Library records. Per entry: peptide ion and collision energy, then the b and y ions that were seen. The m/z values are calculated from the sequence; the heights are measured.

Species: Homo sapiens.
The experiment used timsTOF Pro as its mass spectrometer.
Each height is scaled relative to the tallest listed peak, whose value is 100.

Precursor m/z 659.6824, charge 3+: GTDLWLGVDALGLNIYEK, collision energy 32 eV
m/z = 387.187 | RelativeIntensity = 25 | ann = b(4)
m/z = 439.219 | RelativeIntensity = 28 | ann = y(3)
m/z = 552.303 | RelativeIntensity = 23 | ann = y(4)
m/z = 568.303 | RelativeIntensity = 29 | ann = y(10)++
m/z = 573.267 | RelativeIntensity = 49 | ann = b(5)
m/z = 666.346 | RelativeIntensity = 27 | ann = y(5)
m/z = 686.351 | RelativeIntensity = 17 | ann = b(6)
m/z = 702.890 | RelativeIntensity = 34 | ann = y(13)++
m/z = 743.372 | RelativeIntensity = 27 | ann = b(7)
m/z = 779.430 | RelativeIntensity = 45 | ann = y(6)
m/z = 795.930 | RelativeIntensity = 27 | ann = y(14)++
m/z = 836.451 | RelativeIntensity = 100 | ann = y(7)
m/z = 842.441 | RelativeIntensity = 52 | ann = b(8)
m/z = 949.535 | RelativeIntensity = 16 | ann = y(8)
m/z = 957.468 | RelativeIntensity = 38 | ann = b(9)
m/z = 1020.572 | RelativeIntensity = 5 | ann = y(9)
m/z = 1028.505 | RelativeIntensity = 31 | ann = b(10)
m/z = 1135.599 | RelativeIntensity = 22 | ann = y(10)
m/z = 1198.610 | RelativeIntensity = 9 | ann = b(12)
m/z = 1291.689 | RelativeIntensity = 11 | ann = y(12)

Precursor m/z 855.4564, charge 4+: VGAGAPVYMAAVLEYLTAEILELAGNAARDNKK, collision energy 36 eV
m/z = 285.156 | RelativeIntensity = 38 | ann = b(4)
m/z = 356.193 | RelativeIntensity = 100 | ann = b(5)
m/z = 389.251 | RelativeIntensity = 42 | ann = y(3)
m/z = 579.323 | RelativeIntensity = 43 | ann = y(11)++
m/z = 643.844 | RelativeIntensity = 46 | ann = y(12)++
m/z = 715.377 | RelativeIntensity = 31 | ann = b(8)
m/z = 731.416 | RelativeIntensity = 61 | ann = y(6)
m/z = 821.450 | RelativeIntensity = 38 | ann = y(15)++
m/z = 846.418 | RelativeIntensity = 31 | ann = b(9)
m/z = 856.968 | RelativeIntensity = 54 | ann = y(16)++
m/z = 907.492 | RelativeIntensity = 30 | ann = y(17)++
m/z = 917.455 | RelativeIntensity = 23 | ann = b(10)
m/z = 964.034 | RelativeIntensity = 64 | ann = y(18)++
m/z = 988.492 | RelativeIntensity = 41 | ann = b(11)
m/z = 1045.566 | RelativeIntensity = 51 | ann = y(19)++
m/z = 1087.560 | RelativeIntensity = 11 | ann = b(12)
m/z = 1110.087 | RelativeIntensity = 44 | ann = y(20)++
m/z = 1216.163 | RelativeIntensity = 39 | ann = y(22)++

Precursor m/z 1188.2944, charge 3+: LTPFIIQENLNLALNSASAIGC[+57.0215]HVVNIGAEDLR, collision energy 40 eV
m/z = 572.344 | RelativeIntensity = 64 | ann = b(5)
m/z = 603.310 | RelativeIntensity = 28 | ann = y(5)
m/z = 660.331 | RelativeIntensity = 74 | ann = y(6)
m/z = 685.428 | RelativeIntensity = 100 | ann = b(6)
m/z = 813.487 | RelativeIntensity = 83 | ann = b(7)
m/z = 855.933 | RelativeIntensity = 84 | ann = y(16)++
m/z = 942.529 | RelativeIntensity = 26 | ann = b(8)
m/z = 1056.572 | RelativeIntensity = 35 | ann = b(9)
m/z = 1085.595 | RelativeIntensity = 17 | ann = y(10)
m/z = 1140.592 | RelativeIntensity = 29 | ann = y(22)++
m/z = 1169.656 | RelativeIntensity = 73 | ann = b(10)
m/z = 1197.613 | RelativeIntensity = 8 | ann = y(23)++
m/z = 1283.699 | RelativeIntensity = 42 | ann = b(11)
m/z = 1375.698 | RelativeIntensity = 41 | ann = y(26)++
m/z = 1439.706 | RelativeIntensity = 64 | ann = y(13)

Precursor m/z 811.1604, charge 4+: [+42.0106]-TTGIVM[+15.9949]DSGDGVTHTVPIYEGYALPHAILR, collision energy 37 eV
m/z = 305.195 | RelativeIntensity = 25 | ann = y(5)++
m/z = 353.722 | RelativeIntensity = 79 | ann = y(6)++
m/z = 401.287 | RelativeIntensity = 15 | ann = y(3)
m/z = 410.264 | RelativeIntensity = 21 | ann = y(7)++
m/z = 445.782 | RelativeIntensity = 29 | ann = y(8)++
m/z = 472.324 | RelativeIntensity = 26 | ann = y(4)
m/z = 527.314 | RelativeIntensity = 22 | ann = y(9)++
m/z = 555.825 | RelativeIntensity = 25 | ann = y(10)++
m/z = 609.383 | RelativeIntensity = 24 | ann = y(5)
m/z = 620.346 | RelativeIntensity = 15 | ann = y(11)++
m/z = 661.323 | RelativeIntensity = 24 | ann = b(6)
m/z = 701.878 | RelativeIntensity = 50 | ann = y(12)++
m/z = 706.436 | RelativeIntensity = 100 | ann = y(6)
m/z = 715.317 | RelativeIntensity = 2 | ann = b(14)++
m/z = 758.420 | RelativeIntensity = 23 | ann = y(13)++
m/z = 776.349 | RelativeIntensity = 23 | ann = b(7)
m/z = 806.946 | RelativeIntensity = 34 | ann = y(14)++
m/z = 819.520 | RelativeIntensity = 10 | ann = y(7)
m/z = 856.480 | RelativeIntensity = 21 | ann = y(15)++
m/z = 890.557 | RelativeIntensity = 19 | ann = y(8)
m/z = 907.004 | RelativeIntensity = 12 | ann = y(16)++
m/z = 920.443 | RelativeIntensity = 36 | ann = b(18)++
m/z = 1053.620 | RelativeIntensity = 13 | ann = y(9)
m/z = 1110.642 | RelativeIntensity = 10 | ann = y(10)
m/z = 1239.684 | RelativeIntensity = 15 | ann = y(11)
m/z = 1402.748 | RelativeIntensity = 8 | ann = y(12)

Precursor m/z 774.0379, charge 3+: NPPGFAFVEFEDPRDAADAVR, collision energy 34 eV
m/z = 212.103 | RelativeIntensity = 3 | ann = b(2)
m/z = 274.187 | RelativeIntensity = 3 | ann = y(2)
m/z = 309.156 | RelativeIntensity = 4 | ann = b(3)
m/z = 345.224 | RelativeIntensity = 14 | ann = y(3)
m/z = 366.177 | RelativeIntensity = 4 | ann = b(4)
m/z = 460.251 | RelativeIntensity = 2 | ann = y(4)
m/z = 485.757 | RelativeIntensity = 100 | ann = y(9)++
m/z = 513.246 | RelativeIntensity = 4 | ann = b(5)
m/z = 531.289 | RelativeIntensity = 1 | ann = y(5)
m/z = 543.270 | RelativeIntensity = 4 | ann = y(10)++
m/z = 584.283 | RelativeIntensity = 4 | ann = b(6)
m/z = 602.326 | RelativeIntensity = 3 | ann = y(6)
m/z = 607.792 | RelativeIntensity = 2 | ann = y(11)++
m/z = 681.326 | RelativeIntensity = 6 | ann = y(12)++
m/z = 717.353 | RelativeIntensity = 1 | ann = y(7)
m/z = 731.351 | RelativeIntensity = 2 | ann = b(7)
m/z = 745.847 | RelativeIntensity = 8 | ann = y(13)++
m/z = 795.381 | RelativeIntensity = 8 | ann = y(14)++
m/z = 830.420 | RelativeIntensity = 3 | ann = b(8)
m/z = 859.894 | RelativeIntensity = 4 | ann = b(15)++
m/z = 868.916 | RelativeIntensity = 15 | ann = y(15)++
m/z = 873.454 | RelativeIntensity = 1 | ann = y(8)
m/z = 895.413 | RelativeIntensity = 3 | ann = b(16)++
m/z = 904.434 | RelativeIntensity = 19 | ann = y(16)++
m/z = 959.462 | RelativeIntensity = 3 | ann = b(9)
m/z = 970.506 | RelativeIntensity = 7 | ann = y(9)
m/z = 977.968 | RelativeIntensity = 4 | ann = y(17)++
m/z = 988.445 | RelativeIntensity = 3 | ann = b(18)++
m/z = 1006.479 | RelativeIntensity = 14 | ann = y(18)++
m/z = 1023.963 | RelativeIntensity = 2 | ann = b(19)++
m/z = 1055.005 | RelativeIntensity = 29 | ann = y(19)++
m/z = 1073.497 | RelativeIntensity = 2 | ann = b(20)++
m/z = 1103.532 | RelativeIntensity = 5 | ann = y(20)++
m/z = 1106.531 | RelativeIntensity = 1 | ann = b(10)
m/z = 1214.576 | RelativeIntensity = 1 | ann = y(11)
m/z = 1235.573 | RelativeIntensity = 1 | ann = b(11)
m/z = 1350.600 | RelativeIntensity = 1 | ann = b(12)
m/z = 1361.644 | RelativeIntensity = 1 | ann = y(12)

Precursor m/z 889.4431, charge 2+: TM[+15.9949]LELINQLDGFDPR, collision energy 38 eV
m/z = 249.090 | RelativeIntensity = 40 | ann = b(2)
m/z = 272.172 | RelativeIntensity = 51 | ann = y(2)
m/z = 362.174 | RelativeIntensity = 14 | ann = b(3)
m/z = 387.199 | RelativeIntensity = 41 | ann = y(3)
m/z = 491.217 | RelativeIntensity = 95 | ann = b(4)
m/z = 591.289 | RelativeIntensity = 45 | ann = y(5)
m/z = 604.301 | RelativeIntensity = 100 | ann = b(5)
m/z = 706.315 | RelativeIntensity = 46 | ann = y(6)
m/z = 717.385 | RelativeIntensity = 16 | ann = b(6)
m/z = 819.400 | RelativeIntensity = 15 | ann = y(7)
m/z = 947.458 | RelativeIntensity = 9 | ann = y(8)
m/z = 959.487 | RelativeIntensity = 23 | ann = b(8)
m/z = 1061.501 | RelativeIntensity = 14 | ann = y(9)
m/z = 1174.585 | RelativeIntensity = 21 | ann = y(10)
m/z = 1187.598 | RelativeIntensity = 18 | ann = b(10)
m/z = 1287.669 | RelativeIntensity = 24 | ann = y(11)
m/z = 1416.712 | RelativeIntensity = 31 | ann = y(12)